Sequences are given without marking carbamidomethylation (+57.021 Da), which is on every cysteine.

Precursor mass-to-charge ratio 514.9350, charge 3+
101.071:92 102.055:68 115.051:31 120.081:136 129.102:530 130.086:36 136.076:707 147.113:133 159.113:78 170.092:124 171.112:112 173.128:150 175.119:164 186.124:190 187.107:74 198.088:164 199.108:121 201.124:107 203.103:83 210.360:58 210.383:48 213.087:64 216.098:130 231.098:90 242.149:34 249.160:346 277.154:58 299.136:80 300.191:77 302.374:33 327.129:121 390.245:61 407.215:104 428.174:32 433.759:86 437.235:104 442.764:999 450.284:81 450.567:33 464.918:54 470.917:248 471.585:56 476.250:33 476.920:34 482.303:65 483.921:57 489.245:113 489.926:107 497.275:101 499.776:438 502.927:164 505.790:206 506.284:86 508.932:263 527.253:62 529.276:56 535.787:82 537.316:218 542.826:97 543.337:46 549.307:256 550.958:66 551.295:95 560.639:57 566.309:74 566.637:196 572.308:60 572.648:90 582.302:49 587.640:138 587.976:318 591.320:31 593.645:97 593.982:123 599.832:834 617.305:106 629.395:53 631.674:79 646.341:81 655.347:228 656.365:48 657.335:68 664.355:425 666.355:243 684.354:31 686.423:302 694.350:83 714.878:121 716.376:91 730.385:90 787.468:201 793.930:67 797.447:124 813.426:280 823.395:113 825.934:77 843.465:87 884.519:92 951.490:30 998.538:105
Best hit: GGTETVGKFEFSRK
Chance of being right: 0.99
Modifications: none | Theoretical neutral mass: 1541.7838 Da | Share of listed intensity explained: 36% | Source protein: Serine/threonine-protein kinase ULK1 (ULK1, O75385) | Order not fixed by the main ion series: G7-K8, S12-R13
Fragment matches:
102.055  imm E
115.051  b(2)
120.081  imm F
129.102  y(1)-H2O
130.086  y(1)-NH3
147.113  y(1)
198.088  b(3)-H2O
216.098  b(3)
327.129  b(4)-H2O
390.245  y(3)
407.215  y(6)^2
428.174  b(5)-H2O
476.920  y(12)^3
499.776  y(8)^2
508.932  precursor-H2O^3
527.253  b(6)-H2O
537.316  y(4)
549.307  y(9)^2
591.320  y(10)-NH3^2
599.832  y(10)^2
655.347  y(11)-H2O^2
664.355  y(11)^2
666.355  y(5)
714.878  y(12)^2
813.426  y(6)
998.538  y(8)
Likely also present: YLQSVRPLM(ox)KEEDFKR, charge 4, m/z 514.52; its peaks: y(1) 175.119, b(2) 277.154, y(3) 450.284, y(5) 694.350, y(6) 823.395, y(7) 951.490

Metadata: The specimen is from Homo sapiens. Proteins were digested with trypsin. Fragmentation by HCD.